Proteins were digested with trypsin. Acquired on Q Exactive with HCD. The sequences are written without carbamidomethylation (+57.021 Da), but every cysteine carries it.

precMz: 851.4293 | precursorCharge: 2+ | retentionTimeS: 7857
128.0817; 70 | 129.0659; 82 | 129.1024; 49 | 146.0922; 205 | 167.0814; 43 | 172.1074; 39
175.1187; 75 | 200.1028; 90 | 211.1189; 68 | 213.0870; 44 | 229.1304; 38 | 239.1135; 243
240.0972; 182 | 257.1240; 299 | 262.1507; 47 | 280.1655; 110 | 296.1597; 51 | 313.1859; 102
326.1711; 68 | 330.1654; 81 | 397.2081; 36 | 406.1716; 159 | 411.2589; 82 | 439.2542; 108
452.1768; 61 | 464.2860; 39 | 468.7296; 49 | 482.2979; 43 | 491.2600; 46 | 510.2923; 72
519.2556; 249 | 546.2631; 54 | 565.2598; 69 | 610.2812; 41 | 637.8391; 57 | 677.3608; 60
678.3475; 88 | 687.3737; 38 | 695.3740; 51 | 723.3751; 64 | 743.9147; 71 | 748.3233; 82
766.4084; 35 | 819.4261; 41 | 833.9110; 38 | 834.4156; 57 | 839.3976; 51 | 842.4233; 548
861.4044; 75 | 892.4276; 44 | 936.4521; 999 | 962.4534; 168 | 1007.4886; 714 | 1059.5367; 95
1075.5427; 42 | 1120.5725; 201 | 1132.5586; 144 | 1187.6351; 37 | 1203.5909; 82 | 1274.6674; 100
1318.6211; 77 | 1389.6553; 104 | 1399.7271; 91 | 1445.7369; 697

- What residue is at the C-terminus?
  Arginine (R).

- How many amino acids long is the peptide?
  Number of residues: 17.

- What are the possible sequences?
  * QAIADAGLTISDANADR | 90%

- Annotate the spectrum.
  p-H2O(2+)	842.4233
internal-ANA	257.1240
y9	962.4534
y11	1132.5586
y14	1389.6553
b3	313.1859
b2	200.1028
y7	748.3233
y12	1203.5909
y13	1318.6211
y8	861.4044
y1	175.1187
y5	546.2631
b3-NH3	296.1597
y10	1075.5427
b7-NH3	610.2812
a2	172.1074